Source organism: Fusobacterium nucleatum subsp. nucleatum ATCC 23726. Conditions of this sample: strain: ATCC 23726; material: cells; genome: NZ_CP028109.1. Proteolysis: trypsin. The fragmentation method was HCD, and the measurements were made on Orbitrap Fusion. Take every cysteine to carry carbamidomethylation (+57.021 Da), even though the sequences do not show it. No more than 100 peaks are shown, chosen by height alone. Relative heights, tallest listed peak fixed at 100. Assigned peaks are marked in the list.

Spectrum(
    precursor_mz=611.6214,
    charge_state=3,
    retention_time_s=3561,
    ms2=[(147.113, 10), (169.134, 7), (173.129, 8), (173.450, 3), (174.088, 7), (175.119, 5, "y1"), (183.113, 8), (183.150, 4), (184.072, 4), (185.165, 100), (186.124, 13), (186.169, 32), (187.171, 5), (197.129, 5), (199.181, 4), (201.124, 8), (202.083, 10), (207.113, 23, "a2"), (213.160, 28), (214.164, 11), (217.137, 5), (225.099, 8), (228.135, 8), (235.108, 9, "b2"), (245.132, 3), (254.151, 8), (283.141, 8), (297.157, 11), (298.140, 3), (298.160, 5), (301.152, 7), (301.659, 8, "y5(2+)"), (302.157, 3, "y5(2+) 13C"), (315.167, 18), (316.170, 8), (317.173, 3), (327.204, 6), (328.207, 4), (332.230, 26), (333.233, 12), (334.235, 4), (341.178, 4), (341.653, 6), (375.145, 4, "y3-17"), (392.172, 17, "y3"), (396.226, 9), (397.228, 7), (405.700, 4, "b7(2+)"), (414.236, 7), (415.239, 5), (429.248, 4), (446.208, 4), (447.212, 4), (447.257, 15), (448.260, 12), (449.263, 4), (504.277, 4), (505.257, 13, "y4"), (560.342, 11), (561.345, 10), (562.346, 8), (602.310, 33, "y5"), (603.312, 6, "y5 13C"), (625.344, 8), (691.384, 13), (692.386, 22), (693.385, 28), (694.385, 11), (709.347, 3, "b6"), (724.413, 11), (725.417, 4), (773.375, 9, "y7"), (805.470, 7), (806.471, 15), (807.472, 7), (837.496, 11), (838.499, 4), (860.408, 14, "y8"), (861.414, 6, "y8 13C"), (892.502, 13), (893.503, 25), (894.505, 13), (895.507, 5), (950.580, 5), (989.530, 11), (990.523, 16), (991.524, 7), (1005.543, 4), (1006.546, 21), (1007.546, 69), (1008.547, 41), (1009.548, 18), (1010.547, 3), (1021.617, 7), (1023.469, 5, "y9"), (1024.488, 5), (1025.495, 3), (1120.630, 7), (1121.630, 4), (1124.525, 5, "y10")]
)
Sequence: SFLHSHTYSGNPLGCR
ID confidence: 0.99
Modifications: only the fixed ones
Monoisotopic mass: 1831.8424 Da
Error: -0.0 ppm
Bonds covered: 9 of 15
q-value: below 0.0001
From protein: Adenosylmethionine-8-amino-7-oxononanoate aminotransferase (bioA, D5RA44)
Observed mass: 1831.842 Da
Order not shown by the fragments: S1-F2, L3-H6, G10-N11, G14-C15